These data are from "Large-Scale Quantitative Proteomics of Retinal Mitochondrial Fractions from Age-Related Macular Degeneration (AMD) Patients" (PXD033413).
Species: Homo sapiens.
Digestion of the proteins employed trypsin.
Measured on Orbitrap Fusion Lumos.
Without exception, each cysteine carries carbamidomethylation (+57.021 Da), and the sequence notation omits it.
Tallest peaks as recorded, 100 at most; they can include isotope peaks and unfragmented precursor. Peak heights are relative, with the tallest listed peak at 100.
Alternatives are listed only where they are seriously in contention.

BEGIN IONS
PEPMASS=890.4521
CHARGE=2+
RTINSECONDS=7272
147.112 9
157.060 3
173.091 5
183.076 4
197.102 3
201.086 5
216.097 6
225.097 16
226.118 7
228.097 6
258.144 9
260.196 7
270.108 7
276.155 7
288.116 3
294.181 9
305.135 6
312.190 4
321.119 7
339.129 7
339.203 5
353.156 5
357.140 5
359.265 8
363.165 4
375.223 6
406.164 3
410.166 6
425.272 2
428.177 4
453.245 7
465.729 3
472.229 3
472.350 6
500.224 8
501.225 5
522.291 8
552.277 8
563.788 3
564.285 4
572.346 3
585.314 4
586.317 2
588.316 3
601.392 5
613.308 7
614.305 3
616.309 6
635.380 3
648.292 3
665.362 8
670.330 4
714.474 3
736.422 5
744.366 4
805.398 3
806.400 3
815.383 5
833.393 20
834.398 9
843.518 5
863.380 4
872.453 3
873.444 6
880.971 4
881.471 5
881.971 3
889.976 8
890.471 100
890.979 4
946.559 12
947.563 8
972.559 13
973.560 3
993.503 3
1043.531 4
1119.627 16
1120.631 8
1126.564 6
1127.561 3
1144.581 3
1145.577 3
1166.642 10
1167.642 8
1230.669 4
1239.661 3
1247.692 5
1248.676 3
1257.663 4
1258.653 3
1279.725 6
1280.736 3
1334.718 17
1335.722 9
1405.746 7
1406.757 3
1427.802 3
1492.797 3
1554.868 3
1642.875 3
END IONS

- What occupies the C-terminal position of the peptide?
  Lysine (K)

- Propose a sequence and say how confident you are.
  #1 EASSASQFEELEIVLK (very strong, 99%)

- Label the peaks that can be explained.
  y11: 1334.718
y9: 1119.627
y8: 972.559
y1: 147.112
y11 isotope: 1335.722
y9 isotope: 1120.631
y3: 359.265
y2: 260.196
y12: 1405.746
b3-18: 270.108
y4: 472.350
y5: 601.392
y7: 843.518
b2: 201.086
y10: 1247.692
a2: 173.091
b4-18: 357.140
b2-18: 183.076
int. SQF: 363.165
b5-18: 428.177
y10-17: 1230.669
y6: 714.474
y12 isotope: 1406.757
b3: 288.116
y13: 1492.797
y8 isotope: 973.560

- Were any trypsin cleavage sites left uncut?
  Zero.

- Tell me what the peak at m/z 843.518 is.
  The peak at m/z 843.518 is assigned to y7, which represents the last 7 residues (ELEIVLK), charge 1+.